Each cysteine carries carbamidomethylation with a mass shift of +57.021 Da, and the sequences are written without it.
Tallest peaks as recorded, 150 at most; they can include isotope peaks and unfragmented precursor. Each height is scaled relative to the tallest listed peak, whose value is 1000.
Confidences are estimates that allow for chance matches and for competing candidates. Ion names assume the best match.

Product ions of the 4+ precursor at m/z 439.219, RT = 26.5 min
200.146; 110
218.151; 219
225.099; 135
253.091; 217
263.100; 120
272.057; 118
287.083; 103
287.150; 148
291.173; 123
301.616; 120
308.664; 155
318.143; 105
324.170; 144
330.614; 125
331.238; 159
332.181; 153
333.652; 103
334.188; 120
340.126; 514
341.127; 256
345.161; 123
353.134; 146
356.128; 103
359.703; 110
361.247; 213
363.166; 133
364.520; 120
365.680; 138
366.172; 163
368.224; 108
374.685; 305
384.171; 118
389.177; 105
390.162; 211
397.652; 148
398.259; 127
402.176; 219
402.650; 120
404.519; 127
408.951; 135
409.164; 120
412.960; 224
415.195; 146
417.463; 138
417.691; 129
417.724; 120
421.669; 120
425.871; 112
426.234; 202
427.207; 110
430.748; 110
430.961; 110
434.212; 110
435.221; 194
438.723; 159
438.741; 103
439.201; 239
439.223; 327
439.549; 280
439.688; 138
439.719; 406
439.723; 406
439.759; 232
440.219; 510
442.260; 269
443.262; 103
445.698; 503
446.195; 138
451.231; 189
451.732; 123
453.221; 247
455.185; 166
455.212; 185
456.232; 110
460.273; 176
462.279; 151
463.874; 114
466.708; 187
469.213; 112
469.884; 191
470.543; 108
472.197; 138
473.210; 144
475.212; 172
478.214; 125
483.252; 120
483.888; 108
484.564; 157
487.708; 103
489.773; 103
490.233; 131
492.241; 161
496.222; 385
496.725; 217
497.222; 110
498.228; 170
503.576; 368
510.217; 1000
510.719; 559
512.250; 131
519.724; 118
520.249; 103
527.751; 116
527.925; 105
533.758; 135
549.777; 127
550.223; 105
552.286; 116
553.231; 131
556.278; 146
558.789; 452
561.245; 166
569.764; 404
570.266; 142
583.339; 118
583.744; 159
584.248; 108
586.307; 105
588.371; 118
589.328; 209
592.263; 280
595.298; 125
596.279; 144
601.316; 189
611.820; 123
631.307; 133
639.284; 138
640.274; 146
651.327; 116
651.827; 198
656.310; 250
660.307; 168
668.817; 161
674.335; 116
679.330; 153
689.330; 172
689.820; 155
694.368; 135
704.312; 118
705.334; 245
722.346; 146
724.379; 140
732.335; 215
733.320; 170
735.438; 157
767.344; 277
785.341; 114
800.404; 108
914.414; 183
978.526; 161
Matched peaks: y(2) +AK = 218.151; y(3) +L = 331.238; y(4) +E = 460.273; y(5) +K = 588.371; y(6) +F = 735.438; y(6)^2+ = 368.224; y(8) +NE = 978.526; y(8)^2+ = 489.773; y(10)^2+ +WH = 651.327; y(13)^3+ +HDL = 556.278; y(13)^4+ = 417.463; b(2) +SH = 225.099; b(3) +D = 340.126; b(5) +LW = 639.284; b(7)^2+ +HN = 445.698; b(8)^2+ +E = 510.217; b(9)^2+ +F = 583.744; b(11)^3+ +KE = 475.212; y(4)-18 = 442.260; y(6)-17^2+ = 359.703; y(9)-17^2+ = 549.777; p^4+ = 439.223; DLW internal = 415.195; b(3) isotope = 341.127; y(4)-18 isotope = 443.262; b(7)^2+ isotope = 446.195; b(8)^2+ isotope = 510.719; b(9)^2+ isotope = 584.248
Match: SHDLWHNEFKELAK (confidence 99%)
Calculated monoisotopic mass: 1752.8584 Da; Explained intensity: 24%; Backbone bonds with an ion: 12 of 13

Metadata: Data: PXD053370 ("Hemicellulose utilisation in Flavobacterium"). The sample originates from Flavobacterium sp. F52. Sample details: strain: DSM2064 (UW101); material: whole cells; medium: minimal A medium with xyloglucan. Digestion protease: trypsin. Tandem mass spectra were obtained on Orbitrap Fusion.